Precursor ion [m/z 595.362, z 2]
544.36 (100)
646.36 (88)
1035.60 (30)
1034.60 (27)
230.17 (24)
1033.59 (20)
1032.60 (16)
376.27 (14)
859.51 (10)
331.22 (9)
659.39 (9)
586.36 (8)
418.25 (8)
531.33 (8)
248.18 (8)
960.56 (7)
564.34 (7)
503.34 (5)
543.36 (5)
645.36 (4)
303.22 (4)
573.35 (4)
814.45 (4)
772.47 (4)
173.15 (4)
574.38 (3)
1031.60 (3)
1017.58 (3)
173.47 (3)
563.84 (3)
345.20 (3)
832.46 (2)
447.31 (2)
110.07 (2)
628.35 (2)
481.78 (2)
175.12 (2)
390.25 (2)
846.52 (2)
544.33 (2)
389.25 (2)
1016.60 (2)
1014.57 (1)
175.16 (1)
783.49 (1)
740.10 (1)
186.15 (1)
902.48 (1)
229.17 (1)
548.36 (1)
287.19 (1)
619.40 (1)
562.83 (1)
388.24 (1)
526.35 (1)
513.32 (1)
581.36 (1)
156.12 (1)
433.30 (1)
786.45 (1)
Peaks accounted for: 544.36 -> y3, 646.36 -> b4, 230.17 -> tag ion, 376.27 -> y1, 859.51 -> y6, 331.22 -> b1, 659.39 -> y4, 586.36 -> prec-H2O++, 418.25 -> b2, 531.33 -> b3, 503.34 -> a3, 303.22 -> a1, 814.45 -> b6, 772.47 -> y5, 447.31 -> y2, 628.35 -> b4-H2O, 390.25 -> a2, 526.35 -> y3-H2O, 513.32 -> b3-H2O, 786.45 -> a6
First choice: (tmt)-TSIDPAK(tmt)
Confidence: near certain, 99%
Calculated monoisotopic mass: 1188.7120 Da
Matched intensity: 63%
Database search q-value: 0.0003
From protein: Fatty acid synthase subunit beta (CTHT_0037750, G0S867)
Position in protein: 2031-2037
Protein's organism: Chaetomium thermophilum
Measured neutral mass: 1188.709 Da
Residues the ladder does not order: none

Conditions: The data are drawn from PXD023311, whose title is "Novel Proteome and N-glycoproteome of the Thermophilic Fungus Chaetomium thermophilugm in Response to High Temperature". Biological source: Thermochaetoides thermophila. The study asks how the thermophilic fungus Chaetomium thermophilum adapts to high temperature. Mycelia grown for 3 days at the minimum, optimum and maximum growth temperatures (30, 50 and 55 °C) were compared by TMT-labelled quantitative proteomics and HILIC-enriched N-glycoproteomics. Sample details: strain: CGMCC 3.17990; material: mycelium; medium: CCM medium; time: 3 days growth; temperature: 30, 50 and 55 °C mixed in one TMT set; fraction: 18. Protease used: trypsin. Spectra were recorded on Q Exactive Plus using HCD fragmentation.